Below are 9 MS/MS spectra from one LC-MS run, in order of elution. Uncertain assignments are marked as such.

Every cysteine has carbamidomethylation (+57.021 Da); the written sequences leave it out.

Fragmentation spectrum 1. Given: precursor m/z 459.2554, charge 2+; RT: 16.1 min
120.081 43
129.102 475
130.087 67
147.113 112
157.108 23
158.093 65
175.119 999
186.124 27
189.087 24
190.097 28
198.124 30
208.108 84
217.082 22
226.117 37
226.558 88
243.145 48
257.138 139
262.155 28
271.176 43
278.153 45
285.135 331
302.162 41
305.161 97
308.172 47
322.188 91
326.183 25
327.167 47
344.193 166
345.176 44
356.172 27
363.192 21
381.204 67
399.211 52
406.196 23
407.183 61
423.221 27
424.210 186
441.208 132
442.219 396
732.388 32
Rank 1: GKAHFVMK (0.45)
Fragment annotation:
- y1, 147.113
- y2, 278.153
- y6, 732.388
- b2, 186.124
- y1-H2O, 129.102
- y1-NH3, 130.087
- F immonium, 120.081

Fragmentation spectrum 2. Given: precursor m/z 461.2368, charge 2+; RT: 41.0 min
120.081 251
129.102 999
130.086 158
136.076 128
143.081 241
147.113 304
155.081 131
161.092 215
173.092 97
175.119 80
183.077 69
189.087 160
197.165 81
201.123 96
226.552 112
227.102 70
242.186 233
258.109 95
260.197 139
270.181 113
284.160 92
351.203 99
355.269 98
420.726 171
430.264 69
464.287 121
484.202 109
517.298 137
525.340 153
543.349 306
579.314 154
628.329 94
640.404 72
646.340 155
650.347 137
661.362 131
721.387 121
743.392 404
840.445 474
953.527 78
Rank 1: EAAADLGFK (0.99)
Modifications: none; Precursor mass error: -1.4 ppm; Cleavage: one end was not made by the enzyme; Residues whose order the peaks leave open: E1-A2, G7-F8
Fragment annotation:
- y1, 147.113
- y3, 351.203
- y4, 464.287
- y5, 579.314
- y6, 650.347
- y7, 721.387
- y1-H2O, 129.102
- y1-NH3, 130.086
- b2-H2O, 183.077
- a2, 173.092
- internal-AAD, 258.109
- F immonium, 120.081

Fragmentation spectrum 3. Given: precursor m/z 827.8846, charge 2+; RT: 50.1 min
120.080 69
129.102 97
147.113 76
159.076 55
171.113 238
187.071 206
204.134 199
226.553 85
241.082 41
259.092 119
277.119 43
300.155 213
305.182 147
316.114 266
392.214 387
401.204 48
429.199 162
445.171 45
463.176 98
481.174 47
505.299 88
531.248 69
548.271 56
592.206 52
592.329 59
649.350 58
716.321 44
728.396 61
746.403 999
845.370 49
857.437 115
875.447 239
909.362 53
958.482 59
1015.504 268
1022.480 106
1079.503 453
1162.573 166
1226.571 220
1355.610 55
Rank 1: IGEEFGM[Oxidation]EPGSISTGK (0.99)
Modifications: oxidation on M7; Precursor mass error: -0.6 ppm; Cleavage: one end was not made by the enzyme; Residues whose order the peaks leave open: I1-G2
Fragment annotation:
- y1, 147.113
- y2, 204.134
- y3, 305.182
- y4, 392.214
- y5, 505.299
- y6, 592.329
- y7, 649.350
- y8, 746.403
- y9, 875.447
- y10, 1022.480
- y11, 1079.503
- y12, 1226.571
- y13, 1355.610
- b2, 171.113
- b3, 300.155
- b4, 429.199
- b8, 909.362
- y1-H2O, 129.102
- y8-H2O, 728.396
- y9-H2O, 857.437
- y10-CH4SO, 958.482
- y11-CH4SO, 1015.504
- y11-H2O++, 531.248
- y12-CH4SO, 1162.573
- b7-CH4SO, 716.321
- b8-CH4SO, 845.370
- a4, 401.204
- internal-TG, 159.076
- internal-GE, 187.071
- internal-EE-H2O, 241.082
- internal-EE, 259.092
- internal-EF, 277.119
- internal-GEE, 316.114
- internal-EFGM[Oxidation], 481.174
- F immonium, 120.080

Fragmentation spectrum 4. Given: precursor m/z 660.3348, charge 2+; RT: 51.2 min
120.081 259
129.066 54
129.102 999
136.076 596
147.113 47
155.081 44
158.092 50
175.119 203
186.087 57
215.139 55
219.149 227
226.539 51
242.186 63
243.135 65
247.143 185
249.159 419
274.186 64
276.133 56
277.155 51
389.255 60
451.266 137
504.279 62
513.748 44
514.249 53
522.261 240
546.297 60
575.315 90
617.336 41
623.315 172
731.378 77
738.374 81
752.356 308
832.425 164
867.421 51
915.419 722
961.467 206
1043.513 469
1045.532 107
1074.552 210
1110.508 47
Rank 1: YIKYEGDIYR (0.99)
Modifications: none; Precursor mass error: -0.5 ppm; Cleavage: one end was not made by the enzyme; Residues whose order the peaks leave open: Y1-I2, G6-D7, I8-Y9
Fragment annotation:
- y1, 175.119
- y3, 451.266
- y5, 623.315
- y6, 752.356
- y7, 915.419
- y8, 1043.513
- y8++, 522.261
- b2, 277.155
- y1-NH3, 158.092
- y8-NH3++, 513.748
- a2, 249.159
- internal-IK, 242.186
- Y immonium, 136.076
- y8-NH3++ 13C, 514.249

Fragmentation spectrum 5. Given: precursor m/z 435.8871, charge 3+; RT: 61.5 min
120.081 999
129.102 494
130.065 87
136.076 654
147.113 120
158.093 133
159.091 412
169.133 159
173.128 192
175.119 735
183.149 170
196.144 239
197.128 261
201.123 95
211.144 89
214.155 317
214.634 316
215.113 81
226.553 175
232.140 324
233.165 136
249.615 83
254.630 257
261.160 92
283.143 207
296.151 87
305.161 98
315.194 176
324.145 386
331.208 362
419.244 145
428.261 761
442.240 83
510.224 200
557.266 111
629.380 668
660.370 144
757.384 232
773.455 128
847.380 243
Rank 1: WHWLGT[Dehydrated]DPVGR (0.50); or WHWLGTD[Dehydrated]PVGR (0.35)
Too few site-determining ions to place the modification firmly.
Fragment annotation (top candidate):
- y1, 175.119
- y2, 232.140
- y3, 331.208
- y4, 428.261
- y4++, 214.634
- b2, 324.145
- b3, 510.224
- y1-NH3, 158.093
- y2-NH3, 215.113
- b10-H2O++, 557.266
- a2, 296.151
- W immonium, 159.091

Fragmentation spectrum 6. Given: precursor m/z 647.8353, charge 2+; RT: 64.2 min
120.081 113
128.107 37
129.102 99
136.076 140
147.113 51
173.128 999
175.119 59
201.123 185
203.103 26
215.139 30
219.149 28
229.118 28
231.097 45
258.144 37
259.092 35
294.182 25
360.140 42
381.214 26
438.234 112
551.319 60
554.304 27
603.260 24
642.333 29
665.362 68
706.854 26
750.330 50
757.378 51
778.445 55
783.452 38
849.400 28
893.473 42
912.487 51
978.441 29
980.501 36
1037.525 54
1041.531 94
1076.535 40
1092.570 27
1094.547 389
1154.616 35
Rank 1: SIGGSDLNIGSFK (0.99)
Modifications: none; Precursor mass error: -0.3 ppm; Cleavage: one end was not made by the enzyme; Residues whose order the peaks leave open: S1-I2
Fragment annotation:
- y1, 147.113
- y2, 294.182
- y3, 381.214
- y4, 438.234
- y5, 551.319
- y6, 665.362
- y7, 778.445
- y8, 893.473
- y9, 980.501
- y10, 1037.525
- y11, 1094.547
- b2, 201.123
- b3, 258.144
- y1-H2O, 129.102
- y11-H2O, 1076.535
- a2, 173.128
- internal-DL, 229.118
- F immonium, 120.081

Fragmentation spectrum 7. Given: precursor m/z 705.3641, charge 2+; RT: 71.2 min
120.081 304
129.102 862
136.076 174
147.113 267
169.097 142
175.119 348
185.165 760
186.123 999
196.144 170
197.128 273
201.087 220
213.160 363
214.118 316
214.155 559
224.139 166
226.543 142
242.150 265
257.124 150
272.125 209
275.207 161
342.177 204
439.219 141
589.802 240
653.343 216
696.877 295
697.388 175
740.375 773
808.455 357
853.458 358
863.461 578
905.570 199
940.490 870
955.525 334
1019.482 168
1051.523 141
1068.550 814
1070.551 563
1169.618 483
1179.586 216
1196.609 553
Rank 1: NVQQSISAMIYR (0.99)
Modifications: none; Precursor mass error: +0.3 ppm; Cleavage: one end was not made by the enzyme; Residues whose order the peaks leave open: N1-V2, A8-Y11
Fragment annotation:
- y1, 175.119
- y5, 653.343
- y6, 740.375
- y7, 853.458
- y8, 940.490
- y9, 1068.550
- y10, 1196.609
- b2, 214.118
- b3, 342.177
- y9-NH3, 1051.523
- y10-NH3, 1179.586
- y10-H2O++, 589.802
- a2, 186.123
- internal-QQ, 257.124
- Y immonium, 136.076

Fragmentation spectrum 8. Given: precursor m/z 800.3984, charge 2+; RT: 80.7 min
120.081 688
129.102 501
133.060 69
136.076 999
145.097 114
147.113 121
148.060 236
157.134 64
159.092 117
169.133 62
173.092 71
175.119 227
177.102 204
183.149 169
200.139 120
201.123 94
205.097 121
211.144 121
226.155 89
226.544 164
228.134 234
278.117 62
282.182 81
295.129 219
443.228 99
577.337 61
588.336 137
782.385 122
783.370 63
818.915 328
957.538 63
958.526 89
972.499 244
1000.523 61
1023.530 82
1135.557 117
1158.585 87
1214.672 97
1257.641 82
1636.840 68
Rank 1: LNLKSDSVDYLGFE (0.85)
Modifications: none; Precursor mass error: -0.3 ppm; Cleavage: one end was not made by the enzyme; Residues whose order the peaks leave open: L1-N2, L3-D9, L11-G12
Fragment annotation:
- y1, 148.060
- y2, 295.129
- b2, 228.134
- b9, 972.499
- b10, 1135.557
- a2, 200.139
- internal-GF-CO, 177.102
- internal-GF, 205.097
- F immonium, 120.081
- Y immonium, 136.076

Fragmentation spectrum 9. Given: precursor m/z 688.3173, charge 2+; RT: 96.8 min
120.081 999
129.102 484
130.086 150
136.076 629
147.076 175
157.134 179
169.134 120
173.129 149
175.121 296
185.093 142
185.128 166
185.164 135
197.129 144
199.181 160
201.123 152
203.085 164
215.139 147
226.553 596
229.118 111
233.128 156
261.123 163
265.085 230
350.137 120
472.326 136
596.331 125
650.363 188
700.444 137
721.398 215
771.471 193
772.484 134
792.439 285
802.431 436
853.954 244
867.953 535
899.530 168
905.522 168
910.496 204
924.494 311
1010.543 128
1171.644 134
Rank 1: MAITPYYASLMD (0.30)
Fragment annotation:
- y2, 265.085
- b2, 203.085
- Y immonium, 136.076

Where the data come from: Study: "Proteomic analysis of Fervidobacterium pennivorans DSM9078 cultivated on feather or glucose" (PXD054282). The analysed material came from Fervidobacterium pennivorans DSM 9078. Peptides were generated by digestion with trypsin. Spectra were acquired on Orbitrap Exploris 480.